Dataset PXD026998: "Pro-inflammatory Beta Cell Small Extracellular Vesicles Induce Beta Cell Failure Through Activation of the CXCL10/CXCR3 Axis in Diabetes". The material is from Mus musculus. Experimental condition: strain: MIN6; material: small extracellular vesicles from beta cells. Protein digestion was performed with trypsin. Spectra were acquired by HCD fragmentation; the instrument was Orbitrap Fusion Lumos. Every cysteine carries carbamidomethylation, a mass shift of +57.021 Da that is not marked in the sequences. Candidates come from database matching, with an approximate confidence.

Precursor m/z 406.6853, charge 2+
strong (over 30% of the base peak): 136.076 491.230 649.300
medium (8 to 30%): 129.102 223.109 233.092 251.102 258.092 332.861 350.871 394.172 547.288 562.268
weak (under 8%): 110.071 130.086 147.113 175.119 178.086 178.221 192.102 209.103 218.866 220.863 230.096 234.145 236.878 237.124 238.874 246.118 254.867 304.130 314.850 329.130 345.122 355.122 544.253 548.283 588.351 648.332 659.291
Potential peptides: {"YSAPCSK": "confident"}
Calculated monoisotopic mass: 811.3534 Da
Intensity explained: 74%
Backbone bonds with an ion: 6 of 6
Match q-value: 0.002
Source protein: Alpha-2-macroglobulin (A2M, Q7SIH1)
Measured neutral mass: 811.356 Da
Order not fixed by the main ion series: none
Marked peaks:
| m/z | ion |
|---|---|
| 129.102 | y1-H2O |
| 130.086 | y1-NH3 |
| 136.076 | imm(Y) |
| 147.113 | y1 |
| 223.109 | a2 |
| 230.096 | internal-PC-CO |
| 233.092 | b2-H2O |
| 234.145 | y2 |
| 246.118 | y4++ |
| 251.102 | b2 |
| 258.092 | internal-PC |
| 304.130 | b3-H2O |
| 329.130 | internal-APC |
| 345.122 | internal-PCS |
| 394.172 | y3 |
| 491.230 | y4 |
| 544.253 | y5-H2O |
| 562.268 | y5 |
| 649.300 | y6 |